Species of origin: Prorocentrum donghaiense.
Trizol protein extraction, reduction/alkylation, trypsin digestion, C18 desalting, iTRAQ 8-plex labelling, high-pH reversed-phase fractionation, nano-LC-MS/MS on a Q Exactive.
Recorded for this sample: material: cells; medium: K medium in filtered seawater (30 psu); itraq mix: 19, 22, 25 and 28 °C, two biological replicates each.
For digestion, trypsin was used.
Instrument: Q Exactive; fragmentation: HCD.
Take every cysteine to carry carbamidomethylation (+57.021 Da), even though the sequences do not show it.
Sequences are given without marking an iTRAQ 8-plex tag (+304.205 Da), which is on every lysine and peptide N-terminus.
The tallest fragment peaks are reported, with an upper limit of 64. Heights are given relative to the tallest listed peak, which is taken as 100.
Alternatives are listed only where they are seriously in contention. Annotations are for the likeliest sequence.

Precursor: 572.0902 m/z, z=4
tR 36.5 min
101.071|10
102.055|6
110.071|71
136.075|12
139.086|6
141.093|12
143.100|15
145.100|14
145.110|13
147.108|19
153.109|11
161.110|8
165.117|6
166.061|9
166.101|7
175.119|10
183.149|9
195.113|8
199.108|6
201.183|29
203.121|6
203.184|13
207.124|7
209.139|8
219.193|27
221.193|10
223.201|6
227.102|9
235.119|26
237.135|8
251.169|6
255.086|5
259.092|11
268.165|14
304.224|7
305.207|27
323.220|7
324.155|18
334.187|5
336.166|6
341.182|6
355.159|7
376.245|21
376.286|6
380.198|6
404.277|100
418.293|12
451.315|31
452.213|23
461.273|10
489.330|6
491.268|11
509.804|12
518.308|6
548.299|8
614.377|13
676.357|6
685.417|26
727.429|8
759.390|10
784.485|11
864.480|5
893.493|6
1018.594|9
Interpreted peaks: 451.315: y(1), 614.377: y(2), 685.417: y(3), 784.485: y(4), 461.273: y(5)++, 1018.594: y(6), 509.804: y(6)++, 404.277: b(1), 727.429: b(4), 376.286: a(1), 324.155: int(PPE), 334.187: int(PHV), 336.166: int(TPH), 355.159: int(PEQ), 452.213: int(PPEQ), 101.071: immonium Q, 102.055: immonium E, 110.071: immonium H, 136.075: immonium Y
Ranked matches:
1. VPPEQVVITPHVAYK | 99%
PTMs: only the fixed ones | Monoisotopic mass: 2284.3405 Da | Precursor mass error: -3.8 ppm | Bonds covered: 8 of 14 | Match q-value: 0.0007 | Order taken from the database: P2-E4, Q5-T9